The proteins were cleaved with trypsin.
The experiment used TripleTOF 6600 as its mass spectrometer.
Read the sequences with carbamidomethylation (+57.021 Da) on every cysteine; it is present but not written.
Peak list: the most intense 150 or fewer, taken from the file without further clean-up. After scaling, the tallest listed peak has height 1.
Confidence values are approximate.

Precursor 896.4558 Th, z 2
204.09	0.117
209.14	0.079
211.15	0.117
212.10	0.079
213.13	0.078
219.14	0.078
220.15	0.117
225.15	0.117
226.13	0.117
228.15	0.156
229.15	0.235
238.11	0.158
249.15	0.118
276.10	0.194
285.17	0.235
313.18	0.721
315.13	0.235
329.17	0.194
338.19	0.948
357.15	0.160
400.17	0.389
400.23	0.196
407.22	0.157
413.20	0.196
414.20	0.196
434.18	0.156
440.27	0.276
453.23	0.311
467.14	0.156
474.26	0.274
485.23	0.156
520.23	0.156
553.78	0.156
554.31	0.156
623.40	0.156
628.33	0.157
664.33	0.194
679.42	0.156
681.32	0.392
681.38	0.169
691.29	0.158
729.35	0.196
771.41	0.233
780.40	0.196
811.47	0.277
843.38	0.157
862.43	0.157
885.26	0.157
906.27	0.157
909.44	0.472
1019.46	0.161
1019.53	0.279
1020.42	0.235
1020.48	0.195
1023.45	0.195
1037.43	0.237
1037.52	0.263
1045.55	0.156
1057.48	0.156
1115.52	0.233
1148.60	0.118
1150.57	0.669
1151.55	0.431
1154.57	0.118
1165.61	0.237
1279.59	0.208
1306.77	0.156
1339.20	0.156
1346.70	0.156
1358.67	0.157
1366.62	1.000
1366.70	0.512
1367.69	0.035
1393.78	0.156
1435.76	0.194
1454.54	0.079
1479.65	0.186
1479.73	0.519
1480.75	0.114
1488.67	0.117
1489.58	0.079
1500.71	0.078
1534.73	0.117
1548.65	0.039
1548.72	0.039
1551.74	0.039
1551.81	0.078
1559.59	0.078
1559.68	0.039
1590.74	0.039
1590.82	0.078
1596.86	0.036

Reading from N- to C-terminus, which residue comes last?
Arginine [R].

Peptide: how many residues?
Number of residues: 15.

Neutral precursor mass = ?
The neutral mass is 1790.897 Da, from (m/z − 1.00728) × 2.

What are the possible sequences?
{"ALQISEIQEVVEDYR": "99%"}

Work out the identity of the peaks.
313.18 -> b(3), 338.19 -> y(2), 453.23 -> y(3), 681.32 -> y(5), 780.40 -> y(6), 909.44 -> y(7), 1019.46 -> y(8)-H2O, 1020.48 -> y(8)-NH3, 1037.52 -> y(8), 1150.57 -> y(9), 1279.59 -> y(10), 1366.62 -> y(11), 1479.73 -> y(12), 1480.75 -> y(12) isotope, 1590.74 -> y(13)-NH3